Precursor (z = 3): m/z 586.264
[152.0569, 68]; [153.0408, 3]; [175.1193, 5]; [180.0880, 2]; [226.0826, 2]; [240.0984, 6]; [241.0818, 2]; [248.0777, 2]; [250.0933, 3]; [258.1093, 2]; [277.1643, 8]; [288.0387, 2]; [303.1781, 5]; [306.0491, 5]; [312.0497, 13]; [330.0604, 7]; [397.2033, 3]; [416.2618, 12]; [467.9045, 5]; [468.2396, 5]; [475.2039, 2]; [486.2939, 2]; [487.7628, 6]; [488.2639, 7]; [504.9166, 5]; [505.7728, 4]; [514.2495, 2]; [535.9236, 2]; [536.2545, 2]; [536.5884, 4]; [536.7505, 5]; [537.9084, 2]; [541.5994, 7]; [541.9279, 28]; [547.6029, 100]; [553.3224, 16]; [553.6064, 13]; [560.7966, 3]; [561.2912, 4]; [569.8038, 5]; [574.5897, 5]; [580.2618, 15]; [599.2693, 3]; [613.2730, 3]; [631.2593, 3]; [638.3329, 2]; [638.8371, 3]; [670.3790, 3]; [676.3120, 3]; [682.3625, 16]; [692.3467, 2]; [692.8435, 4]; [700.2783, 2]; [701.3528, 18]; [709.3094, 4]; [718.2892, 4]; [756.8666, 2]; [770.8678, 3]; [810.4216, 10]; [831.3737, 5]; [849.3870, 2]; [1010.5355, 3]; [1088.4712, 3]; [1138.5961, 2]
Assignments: y1 (175.1193), b2-18 (240.0984), b2-17 (241.0818), b2 (258.1093), y4^2+ (277.1643), y2 (303.1781), y6-17^2+ (397.2033), y3 (416.2618), y8^2+ (505.7728), y4 (553.3224), precursor-98^3+ (553.6064), y9-18^2+ (560.7966), y9-17^2+ (561.2912), y9^2+ (569.8038), precursor-18^3+ (580.2618), y10^2+ (638.3329), y10^2+ isotope (638.8371), y5 (682.3625), y12-98^2+ (701.3528), y6 (810.4216), b8-98 (849.3870), y8 (1010.5355), y9 (1138.5961)
Leading candidate: EQGS[+79.9663]HQSLQEHLQR
Certainty: secure
Close rivals: none found
Modified residues: phosphorylation on S4
Elemental formula: C68H110N25O28P
Measured neutral mass: 1755.770 Da

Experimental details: Species in the dataset: Saccharomyces cerevisiae and Homo sapiens. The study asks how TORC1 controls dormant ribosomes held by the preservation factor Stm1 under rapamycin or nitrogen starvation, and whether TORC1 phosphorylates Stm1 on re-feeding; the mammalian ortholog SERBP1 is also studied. Experimental condition: extract: phosphopeptides (Fe(III)-IMAC enrichment). Note that the instrument was Orbitrap Fusion Lumos.